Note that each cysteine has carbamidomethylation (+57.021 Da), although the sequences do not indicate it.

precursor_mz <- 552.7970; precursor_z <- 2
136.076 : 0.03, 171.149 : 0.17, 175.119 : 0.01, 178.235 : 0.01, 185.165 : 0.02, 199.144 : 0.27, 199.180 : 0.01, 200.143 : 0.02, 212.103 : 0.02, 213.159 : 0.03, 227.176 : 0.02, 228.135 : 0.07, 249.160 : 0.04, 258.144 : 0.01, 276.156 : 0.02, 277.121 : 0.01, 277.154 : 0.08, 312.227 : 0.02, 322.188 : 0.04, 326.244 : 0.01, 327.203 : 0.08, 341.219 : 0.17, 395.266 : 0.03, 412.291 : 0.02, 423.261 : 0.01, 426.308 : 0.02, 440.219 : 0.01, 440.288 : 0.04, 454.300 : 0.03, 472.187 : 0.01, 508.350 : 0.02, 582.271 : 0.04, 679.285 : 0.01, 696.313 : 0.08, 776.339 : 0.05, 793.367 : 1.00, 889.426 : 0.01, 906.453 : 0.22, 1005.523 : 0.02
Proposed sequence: VVIPNMEFR (0.99)
Modifications: none
Share of listed intensity explained: 73%
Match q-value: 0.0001
Measured neutral mass: 1103.579 Da
Annotated peaks: 171.15 [a2] | 175.12 [y1] | 185.17 [int VI-CO] | 199.14 [b2] | 212.10 [int PN] | 213.16 [int VI] | 277.12 [int EF] | 312.23 [b3] | 322.19 [y2] | 472.19 [int PNME] | 582.27 [y4] | 679.29 [y5-NH3] | 696.31 [y5] | 776.34 [y6-NH3] | 793.37 [y6] | 889.43 [y7-NH3] | 906.45 [y7] | 1005.52 [y8]

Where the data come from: Species in the dataset: Spodoptera frugiperda and Trichoplusia ni. Sample conditions: strain: High Five; material: cells; extract: tryptic peptides, high pH reversed-phase prefractionated; method: MaxQuant Andromeda peak list, HCD FTMS. The digestion used trypsin. Peaks come from MaxQuant's processed lists, in which most multiply charged fragments are given as 1+.